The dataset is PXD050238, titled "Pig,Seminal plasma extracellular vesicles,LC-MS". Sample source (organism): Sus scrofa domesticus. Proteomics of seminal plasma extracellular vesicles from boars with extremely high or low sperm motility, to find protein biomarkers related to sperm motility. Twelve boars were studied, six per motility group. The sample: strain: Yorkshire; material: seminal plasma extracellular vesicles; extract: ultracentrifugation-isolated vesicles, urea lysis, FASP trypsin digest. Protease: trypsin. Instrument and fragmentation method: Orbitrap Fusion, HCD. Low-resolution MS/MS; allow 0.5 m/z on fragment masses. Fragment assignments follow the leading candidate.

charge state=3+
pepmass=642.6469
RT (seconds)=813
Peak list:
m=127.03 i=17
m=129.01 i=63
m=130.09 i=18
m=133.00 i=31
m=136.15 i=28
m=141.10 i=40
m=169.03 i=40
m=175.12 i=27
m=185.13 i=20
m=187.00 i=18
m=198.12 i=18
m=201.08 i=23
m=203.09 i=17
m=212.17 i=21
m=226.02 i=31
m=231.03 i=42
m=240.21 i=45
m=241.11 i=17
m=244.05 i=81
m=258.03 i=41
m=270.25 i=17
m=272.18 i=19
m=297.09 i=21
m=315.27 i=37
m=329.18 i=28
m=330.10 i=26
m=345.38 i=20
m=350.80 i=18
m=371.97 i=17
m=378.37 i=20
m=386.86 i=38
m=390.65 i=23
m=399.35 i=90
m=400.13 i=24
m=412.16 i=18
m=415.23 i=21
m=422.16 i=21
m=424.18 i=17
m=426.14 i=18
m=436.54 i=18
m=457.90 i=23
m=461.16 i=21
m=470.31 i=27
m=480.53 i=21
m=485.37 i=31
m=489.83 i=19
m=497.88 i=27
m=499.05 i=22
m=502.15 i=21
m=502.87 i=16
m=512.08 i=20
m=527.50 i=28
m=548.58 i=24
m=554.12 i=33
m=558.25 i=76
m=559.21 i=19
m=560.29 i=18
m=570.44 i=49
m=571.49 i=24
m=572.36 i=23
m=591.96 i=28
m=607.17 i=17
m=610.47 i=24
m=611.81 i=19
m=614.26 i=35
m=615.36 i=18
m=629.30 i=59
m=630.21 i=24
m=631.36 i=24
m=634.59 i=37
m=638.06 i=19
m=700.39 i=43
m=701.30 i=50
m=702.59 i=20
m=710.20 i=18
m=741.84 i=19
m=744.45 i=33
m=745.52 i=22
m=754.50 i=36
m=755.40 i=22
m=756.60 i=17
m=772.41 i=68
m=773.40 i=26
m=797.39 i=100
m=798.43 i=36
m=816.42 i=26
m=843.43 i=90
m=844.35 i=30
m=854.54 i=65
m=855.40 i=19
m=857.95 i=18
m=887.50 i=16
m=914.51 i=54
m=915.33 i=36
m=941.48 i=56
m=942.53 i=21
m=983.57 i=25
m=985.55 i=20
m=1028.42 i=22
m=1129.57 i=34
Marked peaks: y3 +APK (315.27); y6 +GGE (558.25); y7 +A (629.30); y8 +A (700.39); y8 2+ (350.80); y9 +P (797.39); y9 2+ (399.35); y10 +G (854.54); y11 +S (941.48); b6 (701.30); b7 +A (772.41); b7 2+ (386.86); b8 +A (843.43); b8 2+ (422.16); b9 +A (914.51); b9 2+ (457.90); b10 +A (985.55); b12 +SG (1129.57); b13 2+ +P (614.26); b2 or y2 (244.05); y17 2+ or b17 2+ (741.84); y6 isotope (559.21); y7 isotope (630.21); b7 isotope (773.40); y9 isotope (798.43); b8 isotope (844.35); y10 isotope (855.40); b9 isotope (915.33); y11 isotope (942.53)
Sequences that fit:
1. KDAEQEAAAASGPAAGGEAPK (prob. 0.99)
Mods: none
Formula: C79H128N24O32
Monoisotopic mass: 1924.9126 Da
Error: +3.2 ppm
Bond coverage: 11 of 20
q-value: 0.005
Protein's organism: Sus scrofa
Precursor neutral mass: 1924.919 Da
Residues the ladder does not order: K1-E6, G16-E18, A19-K21